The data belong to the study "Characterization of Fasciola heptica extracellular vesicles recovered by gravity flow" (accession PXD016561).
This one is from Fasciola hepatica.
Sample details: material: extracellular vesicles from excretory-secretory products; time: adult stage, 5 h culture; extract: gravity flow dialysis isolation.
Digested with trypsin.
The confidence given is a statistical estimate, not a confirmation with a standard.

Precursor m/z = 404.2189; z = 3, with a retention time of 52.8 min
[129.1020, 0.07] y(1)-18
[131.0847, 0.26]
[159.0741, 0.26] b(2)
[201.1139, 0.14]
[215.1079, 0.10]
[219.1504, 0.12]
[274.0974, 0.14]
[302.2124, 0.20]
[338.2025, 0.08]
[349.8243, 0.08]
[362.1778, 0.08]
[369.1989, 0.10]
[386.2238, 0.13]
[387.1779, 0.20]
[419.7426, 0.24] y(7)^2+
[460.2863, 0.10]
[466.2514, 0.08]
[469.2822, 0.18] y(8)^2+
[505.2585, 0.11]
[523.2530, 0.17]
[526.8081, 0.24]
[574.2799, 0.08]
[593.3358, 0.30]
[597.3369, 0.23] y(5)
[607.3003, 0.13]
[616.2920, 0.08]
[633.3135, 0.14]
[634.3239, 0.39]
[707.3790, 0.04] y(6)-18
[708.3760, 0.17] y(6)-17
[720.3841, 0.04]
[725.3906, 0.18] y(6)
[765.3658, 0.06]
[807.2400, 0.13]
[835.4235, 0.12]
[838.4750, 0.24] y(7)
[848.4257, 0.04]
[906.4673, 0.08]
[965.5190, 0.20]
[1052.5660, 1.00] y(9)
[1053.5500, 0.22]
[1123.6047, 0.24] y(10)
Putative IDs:
- SADVLQHLEAK - 0.99
Modified residues: none | Chemical formula: C52H87N15O18 | Share of listed intensity explained: 40% | Bonds covered: 6 of 10 | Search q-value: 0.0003